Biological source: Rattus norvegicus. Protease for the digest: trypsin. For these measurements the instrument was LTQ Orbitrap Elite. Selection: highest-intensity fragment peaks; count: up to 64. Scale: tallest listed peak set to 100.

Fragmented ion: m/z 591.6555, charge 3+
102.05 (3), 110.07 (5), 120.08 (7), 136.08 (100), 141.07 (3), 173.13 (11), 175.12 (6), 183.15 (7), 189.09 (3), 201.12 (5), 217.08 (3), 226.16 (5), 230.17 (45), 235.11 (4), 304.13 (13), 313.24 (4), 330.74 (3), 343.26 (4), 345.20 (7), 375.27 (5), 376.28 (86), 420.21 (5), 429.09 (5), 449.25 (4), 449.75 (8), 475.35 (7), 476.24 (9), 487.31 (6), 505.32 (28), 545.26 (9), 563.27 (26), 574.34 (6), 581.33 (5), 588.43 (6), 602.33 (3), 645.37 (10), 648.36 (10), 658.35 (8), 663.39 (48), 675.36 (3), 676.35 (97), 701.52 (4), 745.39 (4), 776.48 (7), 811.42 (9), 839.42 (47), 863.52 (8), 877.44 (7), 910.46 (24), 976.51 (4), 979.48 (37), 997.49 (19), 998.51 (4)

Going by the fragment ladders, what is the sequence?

Neutral mass 1771.945 Da (precursor m/z 591.6555, 3+).

y series read C-terminus first; origin at water plus a proton (19.018):
y1 376.28: +357.26 = K(+229.16)
y2 505.32: +129.04 = E
y4 663.39: +158.07 = a gap consistent with A + S, or G + T
What remains between the final y ion and the whole peptide (MH+)? 1109.56 = a stretch that the mass alone does not identify

The b-ion series, read from the N-terminus, with a start of 1.007 (one proton):
b1 345.20: +344.19 = D with the terminal +229.16
b2 476.24: +131.04 = M
b3 563.27: +87.03 = S
b4 676.35: +113.08 = L/I
b5 839.42: +163.07 = Y
b6 910.46: +71.04 = A
b7 997.49: +87.03 = S

From b 997.49, y 663.39 and the neutral mass: 113.08 = L/I

Partial sequence: [TMT6plex]-DMSLYASL[158.07 Da]EK[TMT6plex]. Mass does not tell L from I, so L stands for either.

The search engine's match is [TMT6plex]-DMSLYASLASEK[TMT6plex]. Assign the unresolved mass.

Gap 158.07 -> AS (158.069)
Whole peptide: calculated 1771.943 Da, measured 1771.945.

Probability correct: 99%
Assigned peaks: 136.08 -> Y immonium | 676.35 -> b4 | 376.28 -> y1 | 663.39 -> y4 | 839.42 -> b5 | 230.17 -> tag ion | 979.48 -> b7-H2O | 505.32 -> y2 | 563.27 -> b3 | 910.46 -> b6 | 997.49 -> b7 | 173.13 -> int SL-CO | 648.36 -> a4 | 645.37 -> y4-H2O | 545.26 -> b3-H2O | 811.42 -> a5 | 476.24 -> b2 | 658.35 -> b4-H2O | 345.20 -> b1 | 487.31 -> y2-H2O | 574.34 -> y3-H2O | 201.12 -> int SL | 235.11 -> int YA | 102.05 -> E immonium | 189.09 -> int SE-CO | 217.08 -> int SE